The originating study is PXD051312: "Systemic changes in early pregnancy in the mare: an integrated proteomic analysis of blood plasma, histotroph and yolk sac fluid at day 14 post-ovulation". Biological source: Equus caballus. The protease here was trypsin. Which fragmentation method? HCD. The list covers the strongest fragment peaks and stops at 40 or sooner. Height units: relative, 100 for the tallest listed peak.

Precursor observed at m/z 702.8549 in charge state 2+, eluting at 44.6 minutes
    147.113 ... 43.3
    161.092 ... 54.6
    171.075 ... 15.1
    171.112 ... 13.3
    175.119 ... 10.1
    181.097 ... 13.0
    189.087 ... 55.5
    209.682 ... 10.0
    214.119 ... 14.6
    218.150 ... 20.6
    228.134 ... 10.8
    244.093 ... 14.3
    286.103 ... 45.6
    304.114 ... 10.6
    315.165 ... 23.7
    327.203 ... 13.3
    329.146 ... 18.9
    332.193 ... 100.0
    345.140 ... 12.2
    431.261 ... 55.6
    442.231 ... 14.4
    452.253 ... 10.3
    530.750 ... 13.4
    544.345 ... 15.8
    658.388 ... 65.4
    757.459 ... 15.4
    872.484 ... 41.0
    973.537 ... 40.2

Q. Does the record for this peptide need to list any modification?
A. No modification to report.

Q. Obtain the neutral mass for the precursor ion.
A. The expression (m/z − 1.00728) × 2 evaluates to 1403.695 Da.

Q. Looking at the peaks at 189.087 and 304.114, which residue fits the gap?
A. The difference is 115.027, which corresponds to aspartate (D), residue mass 115.027.

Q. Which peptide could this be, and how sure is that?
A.
- TSDQTDVNLVNAK	0.99

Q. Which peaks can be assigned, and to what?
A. 147.113 y1, 161.092 a2, 171.075 b2-H2O, 189.087 b2, 214.119 internal VN, 218.150 y2, 228.134 internal NL, 244.093 internal DQ, 286.103 b3-H2O, 304.114 b3, 315.165 y3-NH3, 327.203 internal VNL, 329.146 internal DVN, 332.193 y3, 345.140 internal DQT, 431.261 y4, 442.231 internal DVNL, 544.345 y5, 658.388 y6, 757.459 y7, 872.484 y8, 973.537 y9